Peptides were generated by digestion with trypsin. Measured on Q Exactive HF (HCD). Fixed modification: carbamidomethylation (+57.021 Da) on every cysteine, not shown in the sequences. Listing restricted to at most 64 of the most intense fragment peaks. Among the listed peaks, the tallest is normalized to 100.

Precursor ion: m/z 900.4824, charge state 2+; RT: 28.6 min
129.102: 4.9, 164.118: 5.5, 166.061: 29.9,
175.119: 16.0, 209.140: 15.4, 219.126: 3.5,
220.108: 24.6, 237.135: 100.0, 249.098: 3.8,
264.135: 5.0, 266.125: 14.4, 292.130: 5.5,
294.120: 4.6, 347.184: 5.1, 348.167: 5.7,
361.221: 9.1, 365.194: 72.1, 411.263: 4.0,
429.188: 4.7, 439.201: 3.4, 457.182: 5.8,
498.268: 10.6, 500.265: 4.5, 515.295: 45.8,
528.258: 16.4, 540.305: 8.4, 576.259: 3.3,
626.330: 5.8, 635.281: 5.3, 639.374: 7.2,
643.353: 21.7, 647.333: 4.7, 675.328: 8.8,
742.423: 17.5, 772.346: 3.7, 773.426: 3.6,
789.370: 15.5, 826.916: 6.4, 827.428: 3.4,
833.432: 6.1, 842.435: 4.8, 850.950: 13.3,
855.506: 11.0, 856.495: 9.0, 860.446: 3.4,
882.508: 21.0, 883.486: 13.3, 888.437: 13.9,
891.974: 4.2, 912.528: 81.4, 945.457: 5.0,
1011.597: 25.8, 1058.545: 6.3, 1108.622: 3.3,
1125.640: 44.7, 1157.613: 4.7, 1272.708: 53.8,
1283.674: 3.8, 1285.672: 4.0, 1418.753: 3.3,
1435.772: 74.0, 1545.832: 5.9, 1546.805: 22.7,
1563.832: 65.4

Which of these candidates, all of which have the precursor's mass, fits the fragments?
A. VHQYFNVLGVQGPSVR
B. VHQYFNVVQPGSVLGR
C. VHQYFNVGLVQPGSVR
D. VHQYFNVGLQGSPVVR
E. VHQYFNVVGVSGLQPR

VHQYFNVGLVQPGSVR, choice C. b and y ion matches: 21 for A, 14 for B, 23 for C, 18 for D and 14 for E.

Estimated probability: 99%
Matched peaks: {"175.119": "y1+ +R", "361.221": "y3+ +SV", "515.295": "y5+ +PG", "643.353": "y6+ +Q", "742.423": "y7+ +V", "855.506": "y8+ +L", "912.528": "y9+ +G", "1011.597": "y10+ +V", "1125.640": "y11+ +N", "1272.708": "y12+ +F", "1435.772": "y13+ +Y", "1563.832": "y14+ +Q", "850.950": "y15++ +H", "237.135": "b2+ +VH", "365.194": "b3+ +Q", "528.258": "b4+ +Y", "675.328": "b5+ +F", "789.370": "b6+ +N", "888.437": "b7+ +V", "945.457": "b8+ +G", "1058.545": "b9+ +L", "1157.613": "b10+ +V", "1285.672": "b11+ +Q", "498.268": "y5-NH3+", "626.330": "y6-NH3+", "1108.622": "y11-NH3+", "1418.753": "y13-NH3+", "1545.832": "y14-H2O+", "1546.805": "y14-NH3+", "842.435": "y15-NH3++", "219.126": "b2-H2O+", "347.184": "b3-H2O+", "348.167": "b3-NH3+", "772.346": "b6-NH3+", "209.140": "a2+", "500.265": "a4+", "647.333": "a5+", "860.446": "a7+", "891.974": "precursor-NH3++", "264.135": "internal QY-CO", "266.125": "internal HQ", "292.130": "internal QY", "429.188": "internal HQY", "439.201": "internal QYF", "576.259": "internal HQYF"}